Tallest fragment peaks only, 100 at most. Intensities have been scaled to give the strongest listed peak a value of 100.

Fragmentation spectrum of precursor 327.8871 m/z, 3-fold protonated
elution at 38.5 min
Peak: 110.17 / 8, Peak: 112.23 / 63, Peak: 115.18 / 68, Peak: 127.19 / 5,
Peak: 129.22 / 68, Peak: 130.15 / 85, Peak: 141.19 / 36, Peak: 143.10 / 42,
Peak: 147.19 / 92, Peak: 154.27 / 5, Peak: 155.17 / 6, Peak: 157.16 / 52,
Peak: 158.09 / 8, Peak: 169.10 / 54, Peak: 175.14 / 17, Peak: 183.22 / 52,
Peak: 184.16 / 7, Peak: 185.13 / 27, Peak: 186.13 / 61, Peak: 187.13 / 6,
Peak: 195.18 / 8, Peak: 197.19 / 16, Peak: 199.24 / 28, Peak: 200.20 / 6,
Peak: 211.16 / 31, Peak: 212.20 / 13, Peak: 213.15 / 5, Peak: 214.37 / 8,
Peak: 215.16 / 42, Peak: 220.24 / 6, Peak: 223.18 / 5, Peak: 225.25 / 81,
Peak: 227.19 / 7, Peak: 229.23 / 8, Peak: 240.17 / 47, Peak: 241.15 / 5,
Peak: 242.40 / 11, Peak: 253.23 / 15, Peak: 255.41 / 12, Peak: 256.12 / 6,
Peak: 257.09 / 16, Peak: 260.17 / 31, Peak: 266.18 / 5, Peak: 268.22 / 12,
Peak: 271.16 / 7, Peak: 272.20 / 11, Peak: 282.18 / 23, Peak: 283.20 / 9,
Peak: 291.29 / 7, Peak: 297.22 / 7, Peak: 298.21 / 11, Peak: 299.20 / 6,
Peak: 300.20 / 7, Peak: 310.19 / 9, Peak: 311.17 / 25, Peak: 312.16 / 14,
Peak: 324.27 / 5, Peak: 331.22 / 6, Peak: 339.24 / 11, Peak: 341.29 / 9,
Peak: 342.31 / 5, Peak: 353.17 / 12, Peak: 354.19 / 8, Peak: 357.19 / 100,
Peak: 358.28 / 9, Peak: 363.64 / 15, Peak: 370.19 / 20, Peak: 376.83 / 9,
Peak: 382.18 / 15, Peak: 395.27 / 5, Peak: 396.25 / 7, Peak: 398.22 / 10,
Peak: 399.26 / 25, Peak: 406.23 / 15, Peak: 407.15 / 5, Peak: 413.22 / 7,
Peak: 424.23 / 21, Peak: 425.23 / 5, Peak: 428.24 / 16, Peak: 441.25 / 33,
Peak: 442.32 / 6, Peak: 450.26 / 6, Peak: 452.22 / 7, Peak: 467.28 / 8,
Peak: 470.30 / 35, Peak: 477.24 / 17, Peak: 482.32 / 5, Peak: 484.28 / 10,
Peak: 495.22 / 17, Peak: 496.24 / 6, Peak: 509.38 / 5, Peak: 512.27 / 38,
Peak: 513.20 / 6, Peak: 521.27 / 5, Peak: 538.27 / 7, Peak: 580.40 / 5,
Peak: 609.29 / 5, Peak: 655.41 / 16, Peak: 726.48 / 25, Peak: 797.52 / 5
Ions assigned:
y_1 +K: 147.19
y_2 +L: 260.17
y_7^2+: 363.64
b_2 +KQ: 257.09
b_4 +PI: 467.28
b_5 +A: 538.27
b_6 +A: 609.29
a_2: 229.23
b_2^2+ or y_1-H2O: 129.22
Best hit: KQPIAAILK (0.99)
Molecular formula: C46H84N12O11
Matched intensity: 13%
Cleavages seen: 6 of 8

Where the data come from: Protein digestion was performed with trypsin. Measured on Orbitrap Fusion Lumos. Low-resolution MS/MS; allow 0.5 m/z on fragment masses.